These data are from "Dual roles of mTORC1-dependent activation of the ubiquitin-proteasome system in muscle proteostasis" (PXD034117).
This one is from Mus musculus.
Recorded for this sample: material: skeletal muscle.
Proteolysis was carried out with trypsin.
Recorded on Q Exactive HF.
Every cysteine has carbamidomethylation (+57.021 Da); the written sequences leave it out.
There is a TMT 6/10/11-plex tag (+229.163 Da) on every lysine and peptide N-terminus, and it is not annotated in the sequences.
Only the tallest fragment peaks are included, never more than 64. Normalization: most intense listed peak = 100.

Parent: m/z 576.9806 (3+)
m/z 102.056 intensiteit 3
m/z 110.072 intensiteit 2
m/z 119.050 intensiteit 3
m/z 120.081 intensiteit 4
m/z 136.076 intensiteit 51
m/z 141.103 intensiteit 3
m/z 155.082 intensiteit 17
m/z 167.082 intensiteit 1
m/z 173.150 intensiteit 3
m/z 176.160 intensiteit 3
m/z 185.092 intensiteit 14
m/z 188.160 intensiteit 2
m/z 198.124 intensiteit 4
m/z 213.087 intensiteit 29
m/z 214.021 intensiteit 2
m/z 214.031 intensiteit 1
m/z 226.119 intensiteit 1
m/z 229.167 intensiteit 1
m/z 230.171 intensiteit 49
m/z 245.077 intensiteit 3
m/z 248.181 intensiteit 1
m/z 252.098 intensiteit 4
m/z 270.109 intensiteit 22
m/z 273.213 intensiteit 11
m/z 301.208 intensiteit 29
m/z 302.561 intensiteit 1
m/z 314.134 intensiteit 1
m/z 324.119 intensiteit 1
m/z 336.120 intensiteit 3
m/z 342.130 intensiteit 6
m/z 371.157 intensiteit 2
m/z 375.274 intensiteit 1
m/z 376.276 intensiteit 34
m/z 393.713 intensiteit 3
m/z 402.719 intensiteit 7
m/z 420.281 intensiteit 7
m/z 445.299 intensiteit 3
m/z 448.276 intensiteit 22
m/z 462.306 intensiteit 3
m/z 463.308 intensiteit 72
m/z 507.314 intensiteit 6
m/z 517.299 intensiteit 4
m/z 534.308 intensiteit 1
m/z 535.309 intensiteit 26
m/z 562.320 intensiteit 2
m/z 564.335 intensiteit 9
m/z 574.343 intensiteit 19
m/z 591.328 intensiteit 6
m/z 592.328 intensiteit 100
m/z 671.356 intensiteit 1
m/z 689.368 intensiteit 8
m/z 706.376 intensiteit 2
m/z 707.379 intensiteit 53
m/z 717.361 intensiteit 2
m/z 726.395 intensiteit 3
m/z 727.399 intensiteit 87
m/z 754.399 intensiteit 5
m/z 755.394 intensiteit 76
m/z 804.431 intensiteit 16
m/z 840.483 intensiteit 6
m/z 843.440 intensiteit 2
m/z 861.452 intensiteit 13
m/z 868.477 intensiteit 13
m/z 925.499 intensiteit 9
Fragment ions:
  376.276 y1 +K
  463.308 y2 +S
  707.379 y4 +DE
  804.431 y5 +P
  402.719 y5^2+
  861.452 y6 +G
  301.208 b1 +A
  448.276 b2 +F
  535.309 b3 +S
  592.328 b4 +G
  755.394 b5 +Y
  868.477 b6 +L
  925.499 b7 +G
  445.299 y2-H2O
  574.343 y3-H2O
  689.368 y4-H2O
  393.713 y5-H2O^2+
  843.440 y6-H2O
  517.299 b3-H2O
  273.213 a1
  420.281 a2
  507.314 a3
  564.335 a4
  727.399 a5
  840.483 a6
  155.082 internal GP
  185.092 internal PD-CO
  213.087 internal PD
  245.077 internal DE
  270.109 internal GPD
  324.119 internal PDE-H2O
  342.130 internal PDE
  102.056 imm(E)
  120.081 imm(F)
  136.076 imm(Y)
  230.171 intact tag
Sequence: AFSGYLGPDESK
Conf.: 99%
Not ruled out: -
Mods: only the fixed ones; Molecular formula: C73[13C]8H123N15[15N]2O24; Calculated monoisotopic mass: 1727.9136 Da; Matched intensity: 93%; Protein match: S-formylglutathione hydrolase (Esd, Q9R0P3); Location: 187-198; Stretches of unproven order: D9-E10